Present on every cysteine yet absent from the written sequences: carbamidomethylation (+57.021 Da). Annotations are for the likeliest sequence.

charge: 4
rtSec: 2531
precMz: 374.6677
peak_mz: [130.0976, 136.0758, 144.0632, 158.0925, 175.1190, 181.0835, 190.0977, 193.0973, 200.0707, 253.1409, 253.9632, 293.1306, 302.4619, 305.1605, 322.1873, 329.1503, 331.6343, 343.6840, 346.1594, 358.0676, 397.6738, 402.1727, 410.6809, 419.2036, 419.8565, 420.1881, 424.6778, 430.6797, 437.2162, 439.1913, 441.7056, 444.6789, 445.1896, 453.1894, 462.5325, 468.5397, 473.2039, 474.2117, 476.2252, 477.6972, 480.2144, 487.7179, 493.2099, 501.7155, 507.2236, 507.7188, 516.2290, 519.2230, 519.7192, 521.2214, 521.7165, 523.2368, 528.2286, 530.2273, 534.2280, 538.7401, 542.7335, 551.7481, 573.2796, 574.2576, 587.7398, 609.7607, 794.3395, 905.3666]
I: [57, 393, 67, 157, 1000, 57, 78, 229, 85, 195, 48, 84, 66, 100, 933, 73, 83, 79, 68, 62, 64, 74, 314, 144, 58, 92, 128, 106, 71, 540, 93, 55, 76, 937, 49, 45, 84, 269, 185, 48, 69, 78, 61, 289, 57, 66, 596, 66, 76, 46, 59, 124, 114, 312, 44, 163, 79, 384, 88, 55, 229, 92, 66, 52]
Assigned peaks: 136.0758 -> immonium Y, 158.0925 -> y1-NH3, 175.1190 -> y1, 193.0973 -> a2, 305.1605 -> y2-NH3, 322.1873 -> y2, 419.2036 -> y3-H2O, 420.1881 -> y3-NH3, 437.2162 -> y3, 476.2252 -> y4-H2O, 573.2796 -> y5-H2O, 574.2576 -> y9++, 905.3666 -> b7
Call: GYQYLLEPGDFR with a calcium ion in place of two protons (+37.947 Da); the site is not settled [about even]
Observed mass: 1494.642 Da

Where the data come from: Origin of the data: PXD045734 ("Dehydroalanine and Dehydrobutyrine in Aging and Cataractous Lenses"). Sample organism: Homo sapiens. Sample conditions: material: lens fiber cells; extract: urea-insoluble fraction. Protease used: trypsin. Spectra from Q Exactive, fragmentation method HCD.